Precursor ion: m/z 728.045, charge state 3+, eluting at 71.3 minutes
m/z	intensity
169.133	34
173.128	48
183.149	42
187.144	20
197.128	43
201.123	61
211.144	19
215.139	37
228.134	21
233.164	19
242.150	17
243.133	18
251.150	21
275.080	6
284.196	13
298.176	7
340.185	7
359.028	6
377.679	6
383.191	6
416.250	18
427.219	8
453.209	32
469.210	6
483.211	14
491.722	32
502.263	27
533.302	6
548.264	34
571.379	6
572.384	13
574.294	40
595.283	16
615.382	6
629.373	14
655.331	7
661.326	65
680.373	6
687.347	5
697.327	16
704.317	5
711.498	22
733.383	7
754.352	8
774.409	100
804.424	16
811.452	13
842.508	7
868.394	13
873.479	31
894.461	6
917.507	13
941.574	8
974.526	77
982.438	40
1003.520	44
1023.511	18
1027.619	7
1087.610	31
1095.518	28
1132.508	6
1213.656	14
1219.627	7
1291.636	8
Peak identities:
173.128 → LS-CO internal
187.144 → LT-CO internal
197.128 → LT-H2O internal
201.123 → LS internal
215.139 → LT internal
228.134 → NL internal
242.150 → IAG internal
251.150 → b2
284.196 → VIA internal
377.679 → b7^2+
453.209 → b4
483.211 → b9-NH3^2+
491.722 → b9^2+
548.264 → b10^2+
655.331 → b12^2+
661.326 → y7
697.327 → b6
754.352 → b7
774.409 → y8
868.394 → b8
873.479 → y9
974.526 → y10
982.438 → b9
1087.610 → y11
1095.518 → b10
1291.636 → b12-H2O
Leading candidate: HLSDPFGNNLLTVIAGSAERA (0.99)
Chemical formula: C95H152N28O31
Theoretical neutral mass: 2181.1178 Da
Matched intensity: 61%
Backbone bonds with an ion: 11 of 20
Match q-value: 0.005
Neutral mass: 2181.113 Da
Cleavage: one end was not made by the enzyme

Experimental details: Protein digestion was performed with trypsin. The experiment used Q Exactive HF as its mass spectrometer.